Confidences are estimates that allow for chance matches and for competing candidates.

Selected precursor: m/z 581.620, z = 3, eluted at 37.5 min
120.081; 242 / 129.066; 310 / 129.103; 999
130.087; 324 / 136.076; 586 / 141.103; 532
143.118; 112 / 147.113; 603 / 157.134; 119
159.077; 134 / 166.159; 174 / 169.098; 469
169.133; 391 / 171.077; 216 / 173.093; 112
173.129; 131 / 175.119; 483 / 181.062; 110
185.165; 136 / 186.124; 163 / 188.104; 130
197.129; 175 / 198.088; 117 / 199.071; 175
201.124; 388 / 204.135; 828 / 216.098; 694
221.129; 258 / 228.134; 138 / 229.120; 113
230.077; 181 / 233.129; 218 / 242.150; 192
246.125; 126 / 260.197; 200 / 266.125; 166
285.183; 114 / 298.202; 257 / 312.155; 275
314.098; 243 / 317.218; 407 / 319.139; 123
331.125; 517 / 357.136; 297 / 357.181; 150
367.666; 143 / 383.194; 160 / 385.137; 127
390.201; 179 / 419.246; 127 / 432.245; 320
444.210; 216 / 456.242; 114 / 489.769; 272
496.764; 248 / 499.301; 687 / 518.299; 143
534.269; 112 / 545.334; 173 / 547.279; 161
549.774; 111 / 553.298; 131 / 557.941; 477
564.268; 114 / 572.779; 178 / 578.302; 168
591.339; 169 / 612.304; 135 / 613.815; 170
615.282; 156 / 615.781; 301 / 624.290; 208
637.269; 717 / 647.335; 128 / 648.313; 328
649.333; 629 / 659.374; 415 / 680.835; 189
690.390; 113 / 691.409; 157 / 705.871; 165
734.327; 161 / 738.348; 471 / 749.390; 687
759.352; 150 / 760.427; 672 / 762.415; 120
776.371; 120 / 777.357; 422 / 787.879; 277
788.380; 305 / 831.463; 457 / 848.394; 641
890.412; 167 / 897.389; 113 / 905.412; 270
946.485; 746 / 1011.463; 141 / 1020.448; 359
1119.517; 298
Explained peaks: y(1) +K (147.113), y(2) +G (204.135), y(4) +GE (390.201), y(5) +K (518.299), y(6) +E (647.335), y(7) +E (776.371), y(8) +E (905.412), y(9) +D (1020.448), y(10) +V (1119.517), y(11)++ +Q (624.290), y(12)++ +I (680.835), y(13)++ +D (738.348), y(14)++ +V (787.879), y(15)+++ +P (557.941), b(2) +AP (169.098), b(4) +VD (383.194), y(1)-H2O (129.103), y(1)-NH3 (130.087), y(2)-H2O (186.124), y(7)-NH3 (759.352), y(8)-H2O++ (444.210), y(11)-H2O++ (615.282), y(11)-NH3++ (615.781), a(2) (141.103), int. PVD (312.155), int. PVDIQ (553.298), y(14)++ isotope (788.380)
Proposed peptide: APVDIQVDEEEKGEGK 99%
Elemental formula: C73H119N19O30
Share of listed intensity explained: 31%
Protein match: Formylglycine-dependent sulfatase (Esi_0160_0052, D7FLS5)
Location: 103-118
Residues the ladder does not order: G13-E14
Probable second peptide in the scan: HQQQDPYAENDLMR (3+, m/z 582.26): y(1) (175.119), b(2) (266.125), y(3) (419.246), y(4) (534.269), b(5) (637.269), y(5) (648.313), b(6) (734.327), y(6) (777.357), y(7) (848.394), b(7) (897.389), y(8) (1011.463)

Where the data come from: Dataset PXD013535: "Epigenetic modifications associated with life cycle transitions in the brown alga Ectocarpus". The sample is from Ectocarpus siliculosus. Enzymatic digestion was performed using trypsin. Fragmentation by HCD; spectra measured on Q Exactive HF-X.